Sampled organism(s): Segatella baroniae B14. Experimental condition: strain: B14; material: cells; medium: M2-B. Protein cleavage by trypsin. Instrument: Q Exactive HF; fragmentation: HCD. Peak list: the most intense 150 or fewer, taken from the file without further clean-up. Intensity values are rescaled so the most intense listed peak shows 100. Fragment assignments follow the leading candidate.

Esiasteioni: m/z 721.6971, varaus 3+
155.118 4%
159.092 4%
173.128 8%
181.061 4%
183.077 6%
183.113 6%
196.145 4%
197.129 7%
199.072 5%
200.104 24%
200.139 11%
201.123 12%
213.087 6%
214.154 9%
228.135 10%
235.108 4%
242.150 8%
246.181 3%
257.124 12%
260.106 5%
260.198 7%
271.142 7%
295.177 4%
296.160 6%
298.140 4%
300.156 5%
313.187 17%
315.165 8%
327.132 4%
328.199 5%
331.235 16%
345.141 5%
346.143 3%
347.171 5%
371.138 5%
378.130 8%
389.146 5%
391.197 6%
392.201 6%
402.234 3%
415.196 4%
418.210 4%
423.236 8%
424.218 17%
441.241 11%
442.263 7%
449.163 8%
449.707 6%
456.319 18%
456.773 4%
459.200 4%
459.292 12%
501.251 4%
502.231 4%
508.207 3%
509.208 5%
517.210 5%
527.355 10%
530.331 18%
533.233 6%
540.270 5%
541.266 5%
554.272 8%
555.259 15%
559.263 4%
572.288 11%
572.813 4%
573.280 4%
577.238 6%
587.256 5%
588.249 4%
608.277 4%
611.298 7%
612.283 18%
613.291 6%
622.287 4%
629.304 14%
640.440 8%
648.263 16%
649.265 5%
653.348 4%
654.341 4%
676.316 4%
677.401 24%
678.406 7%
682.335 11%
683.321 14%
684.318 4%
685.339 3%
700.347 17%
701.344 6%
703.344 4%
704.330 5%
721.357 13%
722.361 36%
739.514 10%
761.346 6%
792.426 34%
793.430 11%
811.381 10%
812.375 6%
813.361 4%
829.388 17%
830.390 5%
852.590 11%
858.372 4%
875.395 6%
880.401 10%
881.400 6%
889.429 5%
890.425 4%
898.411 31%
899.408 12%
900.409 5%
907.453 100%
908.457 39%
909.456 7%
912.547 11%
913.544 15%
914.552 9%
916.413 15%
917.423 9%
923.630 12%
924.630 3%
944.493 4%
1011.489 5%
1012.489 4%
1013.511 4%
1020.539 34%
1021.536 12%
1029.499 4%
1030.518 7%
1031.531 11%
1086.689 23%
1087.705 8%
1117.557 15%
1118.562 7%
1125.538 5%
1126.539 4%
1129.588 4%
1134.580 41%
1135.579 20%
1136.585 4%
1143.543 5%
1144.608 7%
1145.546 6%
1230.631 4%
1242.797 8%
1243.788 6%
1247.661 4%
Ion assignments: SL-CO internal at 173.128 | SL-H2O internal at 183.113 | AQ internal at 200.104 | LN-CO internal at 200.139 | SL internal at 201.123 | a2 at 214.154 | LN internal at 228.135 | b2 at 242.150 | QM internal at 260.106 | y2 at 260.198 | AQA internal at 271.142 | b3-H2O at 295.177 | b3-NH3 at 296.160 | b3 at 313.187 | SLN internal at 315.165 | y3 at 331.235 | GAES internal at 345.141 | FAQ internal at 347.171 | DDF internal at 378.130 | MGAE internal at 389.146 | FAQA internal at 418.210 | b4-H2O at 423.236 | b4-NH3 at 424.218 | b4 at 441.241 | y4-NH3 at 442.263 | y4 at 459.292 | y5 at 530.331 | b5-H2O at 554.272 | b5-NH3 at 555.259 | b5 at 572.288 | b6-H2O at 611.298 | b6-NH3 at 612.283 | b6-NH3 M+1 at 613.291 | b6 at 629.304 | y6 at 677.401 | y6 M+1 at 678.406 | b7-H2O at 682.335 | b7-NH3 at 683.321 | b7 at 700.347 | b7 M+1 at 701.344 | y7 at 792.426 | y7 M+1 at 793.430 | b8-H2O at 811.381 | b8 at 829.388 | b8 M+1 at 830.390 | y8-H2O at 889.429 | y8-H2O M+1 at 890.425 | b9-H2O at 898.411 | b9-H2O M+1 at 899.408 | b9-H2O M+2 at 900.409 | y8 at 907.453 | y8 M+1 at 908.457 | y8 M+2 at 909.456 | b9 at 916.413 | b9 M+1 at 917.423 | b10-H2O at 1011.489 | b10-H2O M+1 at 1012.489 | y9 at 1020.539 | y9 M+1 at 1021.536 | b10 at 1029.499 | y10-NH3 at 1117.557 | y10-NH3 M+1 at 1118.562 | b11-H2O at 1125.538 | b11-H2O M+1 at 1126.539 | y10 at 1134.580 | y10 M+1 at 1135.579 | y10 M+2 at 1136.585 | b11 at 1143.543 | y11-NH3 at 1230.631 | y11 at 1247.661
Best hit: QLAQMGAESLNIDDFAQAIK (confidence 0.99)
Mods: none; Molecular formula: C93H151N25O32S; Precursor error: +0.8 ppm; Protein: Peptidyl-prolyl cis-trans isomerase (fklB, D8DZT3); Organism: Segatella baroniae; Neutral mass: 2162.069 Da